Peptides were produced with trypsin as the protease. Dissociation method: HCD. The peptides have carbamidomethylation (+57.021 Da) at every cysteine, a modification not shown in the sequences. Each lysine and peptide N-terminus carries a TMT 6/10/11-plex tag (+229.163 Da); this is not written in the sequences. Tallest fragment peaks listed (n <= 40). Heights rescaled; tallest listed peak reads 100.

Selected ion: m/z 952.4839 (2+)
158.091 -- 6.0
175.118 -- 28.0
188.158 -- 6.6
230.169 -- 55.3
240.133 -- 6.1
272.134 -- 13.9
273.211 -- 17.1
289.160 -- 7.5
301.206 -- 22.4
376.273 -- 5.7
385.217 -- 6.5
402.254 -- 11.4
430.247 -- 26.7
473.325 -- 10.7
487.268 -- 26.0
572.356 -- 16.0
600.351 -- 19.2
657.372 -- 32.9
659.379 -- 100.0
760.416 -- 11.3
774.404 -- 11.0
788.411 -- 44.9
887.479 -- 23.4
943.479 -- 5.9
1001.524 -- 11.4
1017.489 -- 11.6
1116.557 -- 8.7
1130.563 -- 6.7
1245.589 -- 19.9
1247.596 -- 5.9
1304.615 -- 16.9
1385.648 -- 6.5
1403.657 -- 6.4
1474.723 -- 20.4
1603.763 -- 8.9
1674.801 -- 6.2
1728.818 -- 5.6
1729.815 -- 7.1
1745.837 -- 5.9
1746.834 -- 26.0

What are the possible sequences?
AEGLGMVNEDGTVINR
Confidence in the match: near certain
Alternatives: -

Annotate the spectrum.
659.38 is y6, 230.17 is cleaved tag, 788.41 is b6, 657.37 is b5, 175.12 is y1, 430.25 is b2, 487.27 is b3, 887.48 is b7, 301.21 is b1, 1474.72 is y14, 1245.59 is b10, 600.35 is b4, 273.21 is a1, 1304.62 is y12, 572.36 is a4, 272.13 is y2-NH3, 1017.49 is y9, 402.25 is a2, 1001.52 is b8, 760.42 is a6, 774.40 is y7, 1603.76 is y15, 1116.56 is y10, 289.16 is y2, 1130.56 is b9, 1385.65 is b12-H2O, 385.22 is y3-NH3, 1403.66 is b12, 158.09 is y1-NH3, 943.48 is parent-H2O(2+), 1247.60 is y11

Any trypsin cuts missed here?
There are none.

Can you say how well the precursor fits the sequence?
Against the calculated m/z of 952.4909, the error is -7.3 ppm.

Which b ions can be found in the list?
b1, b2, b3, b4, b5, b6, b7, b8, b9, b10 and b12.